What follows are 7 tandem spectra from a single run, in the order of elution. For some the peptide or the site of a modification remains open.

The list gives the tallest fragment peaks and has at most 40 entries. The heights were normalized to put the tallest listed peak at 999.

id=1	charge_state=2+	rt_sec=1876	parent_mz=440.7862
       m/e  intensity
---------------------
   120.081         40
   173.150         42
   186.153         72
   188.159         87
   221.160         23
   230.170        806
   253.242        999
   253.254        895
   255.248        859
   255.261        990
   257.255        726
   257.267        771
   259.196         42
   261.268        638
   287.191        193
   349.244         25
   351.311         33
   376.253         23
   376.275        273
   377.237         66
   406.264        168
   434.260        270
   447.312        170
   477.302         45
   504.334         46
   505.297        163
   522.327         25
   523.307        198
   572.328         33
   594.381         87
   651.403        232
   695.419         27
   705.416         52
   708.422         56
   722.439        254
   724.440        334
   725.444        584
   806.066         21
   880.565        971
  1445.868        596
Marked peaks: none
Candidate: no reliable match
Measured neutral mass: 879.558 Da

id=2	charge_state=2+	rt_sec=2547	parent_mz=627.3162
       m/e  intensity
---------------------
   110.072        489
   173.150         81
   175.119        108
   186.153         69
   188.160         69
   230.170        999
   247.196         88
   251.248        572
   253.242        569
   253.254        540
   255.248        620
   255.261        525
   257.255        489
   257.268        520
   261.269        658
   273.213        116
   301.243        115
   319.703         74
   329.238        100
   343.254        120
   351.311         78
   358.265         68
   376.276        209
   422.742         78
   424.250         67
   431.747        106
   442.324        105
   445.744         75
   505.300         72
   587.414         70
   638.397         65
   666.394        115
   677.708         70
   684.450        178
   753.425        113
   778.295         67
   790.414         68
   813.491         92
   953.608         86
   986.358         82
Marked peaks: none
Candidate: none found
Measured neutral mass: 1252.618 Da

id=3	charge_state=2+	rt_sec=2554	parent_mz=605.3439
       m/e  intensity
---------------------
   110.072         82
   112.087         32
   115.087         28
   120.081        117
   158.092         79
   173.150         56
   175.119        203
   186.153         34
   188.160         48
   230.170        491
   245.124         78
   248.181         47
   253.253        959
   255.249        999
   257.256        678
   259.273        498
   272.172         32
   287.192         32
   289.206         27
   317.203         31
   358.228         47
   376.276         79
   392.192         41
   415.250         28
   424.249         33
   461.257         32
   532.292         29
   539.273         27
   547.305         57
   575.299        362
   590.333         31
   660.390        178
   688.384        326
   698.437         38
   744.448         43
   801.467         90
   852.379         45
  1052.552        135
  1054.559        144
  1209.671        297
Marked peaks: 175.119 y1 | 287.192 b1 | 461.257 b3 | 575.299 b4 | 688.384 b5 | 801.467 b6 | 158.092 y1-NH3 | 245.124 y2-NH3 | 392.192 y3-NH3 | 547.305 a4 | 660.390 a5 | 112.087 imm(R-NH3) | 120.081 imm(F) | 230.170 tag ion
Candidate: [TMT6plex]-GSSNLIFSR (very likely, 90%)
Error: +1.3 ppm
Bonds covered: 6 of 8
Measured neutral mass: 1208.673 Da

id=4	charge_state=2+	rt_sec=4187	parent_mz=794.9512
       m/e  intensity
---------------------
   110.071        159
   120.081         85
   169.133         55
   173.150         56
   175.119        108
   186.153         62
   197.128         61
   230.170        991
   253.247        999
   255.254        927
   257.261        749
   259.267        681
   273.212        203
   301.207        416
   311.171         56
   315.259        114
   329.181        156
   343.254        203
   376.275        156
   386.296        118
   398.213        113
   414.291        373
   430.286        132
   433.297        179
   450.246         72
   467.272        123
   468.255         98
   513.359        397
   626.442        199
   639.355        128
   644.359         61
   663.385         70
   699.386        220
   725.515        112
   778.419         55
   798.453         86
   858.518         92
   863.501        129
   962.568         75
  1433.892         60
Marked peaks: none
Candidate: unidentified
Measured neutral mass: 1587.888 Da
Several fragments fit a peptide of similar m/z: [TMT6plex]-AIVIVTVTEGK[TMT6plex] (2+, m/z 794.51): 376.275 y1 | 414.291 b2 | 433.297 y2 | 513.359 b3 | 626.442 b4 | 663.385 y4 | 725.515 b5 | 863.501 y6 | 962.568 y7

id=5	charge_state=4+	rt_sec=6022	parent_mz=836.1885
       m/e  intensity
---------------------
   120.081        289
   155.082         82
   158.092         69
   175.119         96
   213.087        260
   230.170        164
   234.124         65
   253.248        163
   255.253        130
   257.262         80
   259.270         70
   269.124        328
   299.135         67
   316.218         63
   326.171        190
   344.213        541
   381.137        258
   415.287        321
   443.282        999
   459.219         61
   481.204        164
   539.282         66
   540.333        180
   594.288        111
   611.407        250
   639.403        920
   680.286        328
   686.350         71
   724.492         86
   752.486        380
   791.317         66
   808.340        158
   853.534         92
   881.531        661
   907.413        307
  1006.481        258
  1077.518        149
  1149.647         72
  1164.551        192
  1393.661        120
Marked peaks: 175.119 y1 | 381.137 y3 | 680.286 y6 | 808.340 y7 | 907.413 y8 | 1006.481 y9 | 1077.518 y10 | 1164.551 y11 | 1393.661 y13 | 158.092 y1-NH3 | 791.317 y7-NH3 | 269.124 int(PGN) | 326.171 int(PDI) | 481.204 int(PGNPD) | 539.282 int(PDIVN) | 594.288 int(PGNPDI) | 686.350 int(PDIVNF) | 120.081 imm(F) | 230.170 tag ion
Candidate: [+229.1629]-DVPVIEPGNPDIVNFITQSAVVQGLEGC[+45.9877]R (very likely, 90%)
Measured neutral mass: 3340.725 Da

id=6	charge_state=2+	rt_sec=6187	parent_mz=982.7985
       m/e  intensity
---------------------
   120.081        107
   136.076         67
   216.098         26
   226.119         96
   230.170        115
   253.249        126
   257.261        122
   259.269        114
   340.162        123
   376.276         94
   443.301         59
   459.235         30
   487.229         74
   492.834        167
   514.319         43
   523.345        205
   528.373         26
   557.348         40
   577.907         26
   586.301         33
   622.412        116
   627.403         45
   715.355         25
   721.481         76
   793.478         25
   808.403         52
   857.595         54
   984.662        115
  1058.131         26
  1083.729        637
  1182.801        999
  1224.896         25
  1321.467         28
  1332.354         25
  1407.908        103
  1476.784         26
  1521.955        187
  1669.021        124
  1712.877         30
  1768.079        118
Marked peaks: none
Candidate: no peptide assigned
Measured neutral mass: 1963.582 Da

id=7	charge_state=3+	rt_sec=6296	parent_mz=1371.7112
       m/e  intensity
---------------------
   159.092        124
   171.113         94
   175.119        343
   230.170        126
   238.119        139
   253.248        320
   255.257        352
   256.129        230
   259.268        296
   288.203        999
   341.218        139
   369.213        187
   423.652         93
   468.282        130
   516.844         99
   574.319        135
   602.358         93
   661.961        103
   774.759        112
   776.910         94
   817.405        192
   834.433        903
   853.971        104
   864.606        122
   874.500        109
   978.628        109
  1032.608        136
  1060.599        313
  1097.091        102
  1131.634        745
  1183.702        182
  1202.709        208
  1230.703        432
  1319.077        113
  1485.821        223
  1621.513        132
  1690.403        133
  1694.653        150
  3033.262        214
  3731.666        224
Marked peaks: none
Candidate: not identified
Measured neutral mass: 4112.112 Da

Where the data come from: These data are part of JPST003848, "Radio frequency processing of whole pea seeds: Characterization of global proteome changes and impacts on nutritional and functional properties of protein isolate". Biological source: Lathyrus oleraceus subsp. oleraceus. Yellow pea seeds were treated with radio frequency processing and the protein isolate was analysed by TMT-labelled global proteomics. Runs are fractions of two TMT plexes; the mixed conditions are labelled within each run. Experimental condition: material: seed protein isolate. The protease here was trypsin. MS used: Q Exactive.